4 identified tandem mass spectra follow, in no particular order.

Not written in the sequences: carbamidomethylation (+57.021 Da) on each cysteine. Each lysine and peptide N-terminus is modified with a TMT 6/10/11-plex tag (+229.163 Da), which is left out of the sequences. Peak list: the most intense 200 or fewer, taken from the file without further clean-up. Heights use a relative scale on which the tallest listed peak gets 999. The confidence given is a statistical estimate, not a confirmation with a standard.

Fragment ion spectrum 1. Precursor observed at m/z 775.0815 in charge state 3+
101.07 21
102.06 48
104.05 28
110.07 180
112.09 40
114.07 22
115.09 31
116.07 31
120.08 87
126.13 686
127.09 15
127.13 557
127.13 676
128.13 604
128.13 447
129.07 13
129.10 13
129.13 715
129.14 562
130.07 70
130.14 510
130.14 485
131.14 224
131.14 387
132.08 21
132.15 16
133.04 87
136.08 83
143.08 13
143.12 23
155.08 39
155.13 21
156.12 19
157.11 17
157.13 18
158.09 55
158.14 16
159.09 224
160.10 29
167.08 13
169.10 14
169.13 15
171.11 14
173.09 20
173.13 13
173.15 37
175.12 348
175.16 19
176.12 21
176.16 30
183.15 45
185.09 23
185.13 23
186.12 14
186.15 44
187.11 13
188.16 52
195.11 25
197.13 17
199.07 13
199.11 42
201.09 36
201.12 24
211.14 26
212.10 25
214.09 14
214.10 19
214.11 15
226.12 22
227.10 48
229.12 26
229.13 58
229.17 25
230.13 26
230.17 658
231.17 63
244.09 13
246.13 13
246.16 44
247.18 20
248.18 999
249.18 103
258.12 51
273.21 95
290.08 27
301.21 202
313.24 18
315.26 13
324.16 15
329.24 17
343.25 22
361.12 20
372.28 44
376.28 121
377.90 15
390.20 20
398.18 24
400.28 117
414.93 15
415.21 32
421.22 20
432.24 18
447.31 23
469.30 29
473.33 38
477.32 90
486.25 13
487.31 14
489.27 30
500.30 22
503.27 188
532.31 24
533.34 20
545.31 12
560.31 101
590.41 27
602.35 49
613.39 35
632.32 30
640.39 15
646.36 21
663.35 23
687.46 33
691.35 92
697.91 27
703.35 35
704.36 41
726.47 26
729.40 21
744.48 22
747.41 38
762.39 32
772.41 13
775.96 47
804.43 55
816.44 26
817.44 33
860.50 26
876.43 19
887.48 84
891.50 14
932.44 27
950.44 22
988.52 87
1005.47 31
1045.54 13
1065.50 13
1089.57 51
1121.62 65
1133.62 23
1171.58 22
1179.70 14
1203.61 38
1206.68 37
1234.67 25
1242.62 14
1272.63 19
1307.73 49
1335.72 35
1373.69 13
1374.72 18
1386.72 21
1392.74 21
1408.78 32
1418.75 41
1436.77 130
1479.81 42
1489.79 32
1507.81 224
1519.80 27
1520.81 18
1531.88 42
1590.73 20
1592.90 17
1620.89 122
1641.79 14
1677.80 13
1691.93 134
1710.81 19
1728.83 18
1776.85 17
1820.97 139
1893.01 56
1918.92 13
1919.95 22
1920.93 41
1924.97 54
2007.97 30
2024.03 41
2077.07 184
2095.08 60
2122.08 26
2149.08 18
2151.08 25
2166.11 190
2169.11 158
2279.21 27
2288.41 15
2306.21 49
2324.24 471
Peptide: CLEALKPGNCGEYVVR
Certainty: 0.90
Other candidates: none in contention
Modifications: only the fixed ones
Protein: Collagen alpha-1(XXVIII) chain (COL28A1, Q2UY09)
Taxon: Homo sapiens
Peak identities: [(175.12, "y1"), (1507.81, "y11"), (1620.89, "y12"), (1691.93, "y13"), (1820.97, "y14"), (390.20, "b1"), (157.11, "y1-H2O"), (158.09, "y1-NH3"), (1489.79, "y11-H2O"), (102.06, "E immonium"), (112.09, "R-NH3 immonium"), (133.04, "C(cam) immonium"), (136.08, "Y immonium"), (230.17, "cleaved tag"), (126.13, "tag reporter"), (127.13, "tag reporter"), (127.13, "tag reporter"), (128.13, "tag reporter"), (128.13, "tag reporter"), (129.13, "tag reporter"), (129.14, "tag reporter"), (130.14, "tag reporter"), (130.14, "tag reporter"), (131.14, "tag reporter"), (131.14, "tag reporter"), (132.15, "tag reporter+i"), (176.12, "y1+i"), (231.17, "cleaved tag+i")]

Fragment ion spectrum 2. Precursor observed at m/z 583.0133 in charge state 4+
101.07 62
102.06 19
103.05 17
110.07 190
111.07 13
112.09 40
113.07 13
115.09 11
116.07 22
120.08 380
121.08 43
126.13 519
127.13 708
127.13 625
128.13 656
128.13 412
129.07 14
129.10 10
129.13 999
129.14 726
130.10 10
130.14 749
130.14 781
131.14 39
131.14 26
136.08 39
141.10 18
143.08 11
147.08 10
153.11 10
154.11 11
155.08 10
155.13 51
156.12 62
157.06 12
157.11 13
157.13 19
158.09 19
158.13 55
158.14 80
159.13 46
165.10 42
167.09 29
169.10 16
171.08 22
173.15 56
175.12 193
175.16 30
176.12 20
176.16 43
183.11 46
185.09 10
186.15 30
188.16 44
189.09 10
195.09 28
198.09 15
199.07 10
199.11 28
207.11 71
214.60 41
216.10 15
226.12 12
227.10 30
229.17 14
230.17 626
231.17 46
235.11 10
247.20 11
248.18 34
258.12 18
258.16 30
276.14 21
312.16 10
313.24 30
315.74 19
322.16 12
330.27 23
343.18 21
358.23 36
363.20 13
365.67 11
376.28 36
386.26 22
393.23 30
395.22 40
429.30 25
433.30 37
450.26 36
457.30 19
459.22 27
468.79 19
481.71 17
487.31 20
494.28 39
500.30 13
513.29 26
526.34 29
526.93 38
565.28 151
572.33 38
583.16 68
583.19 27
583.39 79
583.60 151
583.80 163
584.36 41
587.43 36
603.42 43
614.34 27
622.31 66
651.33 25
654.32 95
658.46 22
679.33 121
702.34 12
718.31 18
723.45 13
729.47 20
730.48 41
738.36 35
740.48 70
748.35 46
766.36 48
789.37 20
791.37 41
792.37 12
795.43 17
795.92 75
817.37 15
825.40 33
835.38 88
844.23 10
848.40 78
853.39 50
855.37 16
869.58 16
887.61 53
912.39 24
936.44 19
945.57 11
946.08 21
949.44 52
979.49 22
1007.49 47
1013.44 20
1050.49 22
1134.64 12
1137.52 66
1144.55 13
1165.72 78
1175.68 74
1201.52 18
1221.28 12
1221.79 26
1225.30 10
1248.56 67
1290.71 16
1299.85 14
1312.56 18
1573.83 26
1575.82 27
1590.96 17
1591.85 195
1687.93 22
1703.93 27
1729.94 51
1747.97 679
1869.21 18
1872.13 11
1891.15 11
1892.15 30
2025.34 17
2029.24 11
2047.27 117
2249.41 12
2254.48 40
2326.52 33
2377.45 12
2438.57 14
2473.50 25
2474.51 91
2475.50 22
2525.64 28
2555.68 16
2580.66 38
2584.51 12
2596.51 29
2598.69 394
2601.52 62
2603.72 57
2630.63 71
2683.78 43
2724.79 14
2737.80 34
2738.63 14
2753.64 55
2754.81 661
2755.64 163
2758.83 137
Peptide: YGDGGSSFQSTTGHCVHM(ox)R
Certainty: 0.99
Other candidates: none in contention
Modifications: oxidation on M18
Protein: Heterogeneous nuclear ribonucleoprotein H2 (HNRNPH2, P55795)
Taxon: Homo sapiens
Peak identities: [(175.12, "y1"), (322.16, "y2"), (459.22, "y3"), (718.31, "y5"), (855.37, "y6"), (912.39, "y7"), (1013.44, "y8"), (1201.52, "y10"), (393.23, "b1"), (450.26, "b2"), (565.28, "b3"), (622.31, "b4"), (679.33, "b5"), (766.36, "b6"), (853.39, "b7"), (157.11, "y1-H2O"), (158.09, "y1-NH3"), (258.16, "y2-CH4SO"), (395.22, "y3-CH4SO"), (494.28, "y4-CH4SO"), (654.32, "y5-CH4SO"), (791.37, "y6-CH4SO"), (848.40, "y7-CH4SO"), (949.44, "y8-CH4SO"), (1050.49, "y9-CH4SO"), (1137.52, "y10-CH4SO"), (1312.56, "y11-NH3"), (748.35, "b6-H2O"), (835.38, "b7-H2O"), (651.33, "a5"), (738.36, "a6"), (825.40, "a7"), (101.07, "Q immonium"), (110.07, "H immonium"), (112.09, "R-NH3 immonium"), (120.08, "F immonium"), (136.08, "Y immonium"), (230.17, "cleaved tag"), (126.13, "tag reporter"), (127.13, "tag reporter"), (127.13, "tag reporter"), (128.13, "tag reporter"), (128.13, "tag reporter"), (129.13, "tag reporter"), (129.14, "tag reporter"), (130.14, "tag reporter"), (130.14, "tag reporter"), (131.14, "tag reporter"), (131.14, "tag reporter"), (111.07, "H immonium+i"), (121.08, "F immonium+i"), (176.12, "y1+i"), (231.17, "cleaved tag+i"), (792.37, "y6-CH4SO+i")]

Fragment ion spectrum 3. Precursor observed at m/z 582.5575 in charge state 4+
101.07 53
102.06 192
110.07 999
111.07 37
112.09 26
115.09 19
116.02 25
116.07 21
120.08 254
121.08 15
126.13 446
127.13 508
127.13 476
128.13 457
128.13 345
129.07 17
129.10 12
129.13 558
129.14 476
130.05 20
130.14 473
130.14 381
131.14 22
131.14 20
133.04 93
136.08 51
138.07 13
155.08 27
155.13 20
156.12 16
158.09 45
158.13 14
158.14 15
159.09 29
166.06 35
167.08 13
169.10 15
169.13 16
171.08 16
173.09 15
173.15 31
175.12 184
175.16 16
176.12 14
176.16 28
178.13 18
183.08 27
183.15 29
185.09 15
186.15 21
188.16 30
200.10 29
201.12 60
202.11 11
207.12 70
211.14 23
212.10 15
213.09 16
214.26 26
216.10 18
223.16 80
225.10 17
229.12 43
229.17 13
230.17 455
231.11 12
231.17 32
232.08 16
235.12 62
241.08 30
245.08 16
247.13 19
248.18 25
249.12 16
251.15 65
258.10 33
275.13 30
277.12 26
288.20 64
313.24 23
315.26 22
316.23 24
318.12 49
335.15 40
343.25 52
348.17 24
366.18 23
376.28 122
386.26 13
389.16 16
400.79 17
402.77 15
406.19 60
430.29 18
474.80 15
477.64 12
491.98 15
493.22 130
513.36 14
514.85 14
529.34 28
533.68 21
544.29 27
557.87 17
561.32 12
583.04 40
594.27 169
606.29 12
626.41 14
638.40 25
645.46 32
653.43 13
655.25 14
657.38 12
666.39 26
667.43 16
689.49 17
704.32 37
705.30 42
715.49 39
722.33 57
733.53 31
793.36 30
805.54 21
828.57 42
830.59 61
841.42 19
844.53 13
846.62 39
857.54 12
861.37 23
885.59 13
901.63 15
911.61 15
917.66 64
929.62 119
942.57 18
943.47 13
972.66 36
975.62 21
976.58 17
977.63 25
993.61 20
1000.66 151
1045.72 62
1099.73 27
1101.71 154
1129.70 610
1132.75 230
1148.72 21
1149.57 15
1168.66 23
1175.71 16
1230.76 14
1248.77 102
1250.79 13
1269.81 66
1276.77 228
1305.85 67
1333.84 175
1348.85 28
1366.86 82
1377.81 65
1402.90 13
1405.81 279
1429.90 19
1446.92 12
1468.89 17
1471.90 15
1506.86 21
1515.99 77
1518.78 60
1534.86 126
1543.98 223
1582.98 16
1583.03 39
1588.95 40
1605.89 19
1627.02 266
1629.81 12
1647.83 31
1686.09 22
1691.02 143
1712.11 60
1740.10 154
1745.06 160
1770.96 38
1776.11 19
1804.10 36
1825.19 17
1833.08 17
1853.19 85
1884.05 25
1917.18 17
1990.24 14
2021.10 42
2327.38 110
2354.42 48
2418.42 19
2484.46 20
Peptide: QKLTAEFEEAQTSACR
Certainty: 0.99
Other candidates: none in contention
Modifications: only the fixed ones
Protein: Ribosome-binding protein 1 (RRBP1, Q9P2E9)
Taxon: Homo sapiens
Peak identities: [(175.12, "y1"), (335.15, "y2"), (406.19, "y3"), (493.22, "y4"), (594.27, "y5"), (722.33, "y6"), (793.36, "y7"), (715.49, "b2"), (828.57, "b3"), (929.62, "b4"), (1000.66, "b5"), (1129.70, "b6"), (1276.77, "b7"), (1405.81, "b8"), (1534.86, "b9"), (1605.89, "b10"), (158.09, "y1-NH3"), (318.12, "y2-NH3"), (389.16, "y3-NH3"), (704.32, "y6-H2O"), (705.30, "y6-NH3"), (911.61, "b4-H2O"), (901.63, "a4"), (972.66, "a5"), (1101.71, "a6"), (1248.77, "a7"), (1377.81, "a8"), (1506.86, "a9"), (101.07, "Q immonium"), (102.06, "E immonium"), (112.09, "R-NH3 immonium"), (120.08, "F immonium"), (133.04, "C(cam) immonium"), (230.17, "cleaved tag"), (126.13, "tag reporter"), (127.13, "tag reporter"), (127.13, "tag reporter"), (128.13, "tag reporter"), (128.13, "tag reporter"), (129.13, "tag reporter"), (129.14, "tag reporter"), (130.14, "tag reporter"), (130.14, "tag reporter"), (131.14, "tag reporter"), (131.14, "tag reporter"), (121.08, "F immonium+i"), (176.12, "y1+i"), (231.17, "cleaved tag+i")]

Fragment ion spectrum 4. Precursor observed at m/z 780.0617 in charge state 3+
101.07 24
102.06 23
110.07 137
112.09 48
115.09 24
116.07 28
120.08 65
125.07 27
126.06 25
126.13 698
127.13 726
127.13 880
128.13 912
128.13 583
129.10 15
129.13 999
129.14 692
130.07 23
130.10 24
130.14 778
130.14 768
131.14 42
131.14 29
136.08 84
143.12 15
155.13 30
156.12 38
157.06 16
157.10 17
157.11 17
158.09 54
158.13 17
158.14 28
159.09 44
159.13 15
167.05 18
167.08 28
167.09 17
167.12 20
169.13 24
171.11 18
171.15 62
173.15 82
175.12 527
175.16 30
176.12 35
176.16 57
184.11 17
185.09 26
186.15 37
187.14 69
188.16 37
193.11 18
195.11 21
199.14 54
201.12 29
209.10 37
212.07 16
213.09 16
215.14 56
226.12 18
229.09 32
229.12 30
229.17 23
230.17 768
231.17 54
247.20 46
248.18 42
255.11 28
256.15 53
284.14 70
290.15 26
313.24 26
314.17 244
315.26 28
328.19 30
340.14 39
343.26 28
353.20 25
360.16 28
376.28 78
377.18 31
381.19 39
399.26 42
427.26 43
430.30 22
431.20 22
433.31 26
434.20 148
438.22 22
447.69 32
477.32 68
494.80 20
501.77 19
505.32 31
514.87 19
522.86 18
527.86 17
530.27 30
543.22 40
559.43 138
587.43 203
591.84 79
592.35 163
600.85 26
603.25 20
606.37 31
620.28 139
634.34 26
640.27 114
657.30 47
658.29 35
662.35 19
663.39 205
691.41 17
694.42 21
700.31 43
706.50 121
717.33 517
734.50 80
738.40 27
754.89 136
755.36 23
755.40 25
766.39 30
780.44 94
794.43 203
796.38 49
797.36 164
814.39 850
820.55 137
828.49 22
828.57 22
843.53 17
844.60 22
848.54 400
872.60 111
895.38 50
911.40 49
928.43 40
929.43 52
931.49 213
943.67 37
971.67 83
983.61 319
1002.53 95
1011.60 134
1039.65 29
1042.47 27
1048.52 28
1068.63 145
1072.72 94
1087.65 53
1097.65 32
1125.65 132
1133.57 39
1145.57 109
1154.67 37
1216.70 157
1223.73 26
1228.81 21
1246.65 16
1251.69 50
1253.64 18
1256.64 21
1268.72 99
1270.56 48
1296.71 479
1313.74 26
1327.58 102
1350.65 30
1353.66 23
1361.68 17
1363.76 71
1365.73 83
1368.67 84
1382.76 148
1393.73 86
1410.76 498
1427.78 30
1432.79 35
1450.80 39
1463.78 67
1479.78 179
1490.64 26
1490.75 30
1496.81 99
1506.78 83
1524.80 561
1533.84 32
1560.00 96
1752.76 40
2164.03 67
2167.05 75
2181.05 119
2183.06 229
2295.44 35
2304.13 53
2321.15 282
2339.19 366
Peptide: KFNYGGGNNNPPWGSDR
Certainty: 0.99
Other candidates: none in contention
Modifications: only the fixed ones
Protein: Chromodomain-helicase-DNA-binding protein 2 (CHD2, O14647)
Taxon: Homo sapiens
Peak identities: [(175.12, "y1"), (290.15, "y2"), (377.18, "y3"), (434.20, "y4"), (620.28, "y5"), (717.33, "y6"), (814.39, "y7"), (928.43, "y8"), (1042.47, "y9"), (1270.56, "y12"), (1327.58, "y13"), (1490.64, "y14"), (587.43, "b1"), (734.50, "b2"), (848.54, "b3"), (1011.60, "b4"), (1068.63, "b5"), (1125.65, "b6"), (591.84, "b7(2+)"), (1296.71, "b8"), (1410.76, "b9"), (1524.80, "b10"), (157.11, "y1-H2O"), (158.09, "y1-NH3"), (603.25, "y5-NH3"), (700.31, "y6-NH3"), (796.38, "y7-H2O"), (797.36, "y7-NH3"), (911.40, "y8-NH3"), (1393.73, "b9-NH3"), (1506.78, "b10-H2O"), (559.43, "a1"), (706.50, "a2"), (820.55, "a3"), (983.61, "a4"), (1097.65, "a6"), (1268.72, "a8"), (1382.76, "a9"), (1496.81, "a10"), (167.12, "internal PP-CO"), (195.11, "internal PP"), (229.09, "internal NN"), (256.15, "internal PW-CO"), (284.14, "internal PW"), (381.19, "internal PPW"), (438.22, "internal PPWG"), (543.22, "internal PWGSD"), (640.27, "internal PPWGSD"), (112.09, "R-NH3 immonium"), (120.08, "F immonium"), (136.08, "Y immonium"), (159.09, "W immonium"), (230.17, "cleaved tag"), (126.13, "tag reporter"), (127.13, "tag reporter"), (127.13, "tag reporter"), (128.13, "tag reporter"), (128.13, "tag reporter"), (129.13, "tag reporter"), (129.14, "tag reporter"), (130.14, "tag reporter"), (130.14, "tag reporter"), (131.14, "tag reporter"), (131.14, "tag reporter"), (176.12, "y1+i"), (231.17, "cleaved tag+i")]

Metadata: Organism: Homo sapiens. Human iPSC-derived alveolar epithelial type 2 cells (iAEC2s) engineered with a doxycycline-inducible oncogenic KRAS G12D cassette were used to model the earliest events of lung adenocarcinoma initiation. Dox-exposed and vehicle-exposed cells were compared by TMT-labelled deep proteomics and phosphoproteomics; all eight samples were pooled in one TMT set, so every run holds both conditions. The proteins underwent trypsin digestion. MS used: Q Exactive HF-X. The software merged each recognised isotope cluster into one peak at charge 1.